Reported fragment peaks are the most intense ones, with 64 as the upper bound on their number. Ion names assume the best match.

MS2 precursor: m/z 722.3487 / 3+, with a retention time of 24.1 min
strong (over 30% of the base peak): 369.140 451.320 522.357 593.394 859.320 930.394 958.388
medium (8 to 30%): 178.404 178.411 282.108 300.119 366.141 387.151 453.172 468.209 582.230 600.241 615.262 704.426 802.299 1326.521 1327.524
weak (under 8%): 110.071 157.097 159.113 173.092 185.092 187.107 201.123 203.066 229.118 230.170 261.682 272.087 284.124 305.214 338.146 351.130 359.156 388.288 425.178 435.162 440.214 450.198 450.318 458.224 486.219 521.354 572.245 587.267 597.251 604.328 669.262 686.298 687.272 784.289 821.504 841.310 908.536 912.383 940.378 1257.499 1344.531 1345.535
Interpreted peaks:
451.320  y1 +K(tmtpro)
522.357  y2 +A
261.682  y2++
593.394  y3 +A
821.504  y5 +VE
908.536  y6 +S
604.328  y9++ +PSD
366.141  b3 +(ac)-ADH
453.172  b4 +S
600.241  b5 +F
687.272  b6 +S
802.299  b7 +D
859.320  b8 +G
958.388  b9 +V
1257.499  b12 +PSD
1344.531  b13 +S
704.426  y4-H2O
435.162  b4-H2O
582.230  b5-H2O
669.262  b6-H2O
784.289  b7-H2O
841.310  b8-H2O
940.378  b9-H2O
1326.521  b13-H2O
338.146  a3
425.178  a4
572.245  a5
930.394  a9
157.097  internal GV
159.113  internal SV-CO
185.092  internal PS
187.107  internal SV
201.123  internal VE-CO
203.066  internal SD
229.118  internal VE
282.108  internal PSD-H2O
300.119  internal PSD
359.156  internal SDGV
387.151  internal PSDS
486.219  internal PSDSV
615.262  internal PSDSVE
110.071  imm. H
305.214  cleaved tag
1327.524  b13-H2O iso1
1345.535  b13 iso1
Interpretation: (ac)-ADHSFSDGVPSDSVEAAK(tmtpro) - firm
Modified residues: acetylation on the N-terminus and a TMTpro tag on K18
Formula: C86[13C]7H142N22[15N]2O35
Bond coverage: 12 of 17
Protein: Nucleosome assembly protein 1-like 4 (NAP1L4, Q99733)
Protein positions: 2-19
Organism: Homo sapiens
Observed mass: 2164.024 Da

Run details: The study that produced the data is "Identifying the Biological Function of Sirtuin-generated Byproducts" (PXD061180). Organism of origin: Homo sapiens. The protein sample was treated with trypsin for digestion. Instrument used: Orbitrap Fusion Lumos. Fragmentation used: HCD.